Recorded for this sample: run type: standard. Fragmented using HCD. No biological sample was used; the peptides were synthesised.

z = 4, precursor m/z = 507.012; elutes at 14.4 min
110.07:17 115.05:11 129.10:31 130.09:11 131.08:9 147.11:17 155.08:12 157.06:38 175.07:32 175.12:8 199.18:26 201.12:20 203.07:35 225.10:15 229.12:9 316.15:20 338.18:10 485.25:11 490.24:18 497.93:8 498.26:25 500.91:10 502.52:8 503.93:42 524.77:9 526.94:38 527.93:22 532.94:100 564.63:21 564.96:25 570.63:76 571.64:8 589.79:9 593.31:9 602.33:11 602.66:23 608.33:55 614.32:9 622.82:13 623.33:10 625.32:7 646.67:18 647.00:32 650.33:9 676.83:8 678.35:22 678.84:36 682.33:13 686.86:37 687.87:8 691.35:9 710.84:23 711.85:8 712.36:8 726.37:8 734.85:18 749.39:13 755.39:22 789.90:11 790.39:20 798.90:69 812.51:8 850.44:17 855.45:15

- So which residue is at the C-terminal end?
  Lysine (K).

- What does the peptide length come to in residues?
  17 residues in total.

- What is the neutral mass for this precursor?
  Multiplying (m/z − 1.00728) by 4 gives a neutral mass of 2024.019 Da.

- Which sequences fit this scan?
  SDLISHQRTHTGERPYK
Reliability: almost certain, 99%

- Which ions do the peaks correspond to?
  147.11 = y1; 749.39 = y6; 850.44 = y7; 686.86 = y11^2+; 755.39 = y12^2+; 503.93 = y12^3+; 798.90 = y13^2+; 532.94 = y13^3+; 855.45 = y14^2+; 570.63 = y14^3+; 608.33 = y15^3+; 646.67 = y16^3+; 203.07 = b2; 316.15 = b3; 129.10 = y1-H2O; 130.09 = y1-NH3; 485.25 = y8-H2O^2+; 614.32 = y10-NH3^2+; 678.35 = y11-NH3^2+; 789.90 = y13-H2O^2+; 790.39 = y13-NH3^2+; 498.26 = b5-H2O; 175.07 = a2; 201.12 = internal IS; 225.10 = internal SH; 229.12 = internal DL; 338.18 = internal ISH; 110.07 = Imm-H; 647.00 = y16^3+ isotope

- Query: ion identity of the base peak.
  Identity of m/z 532.94: y13^3+ - the last 13 residues (SHQRTHTGERPYK), charge 3+.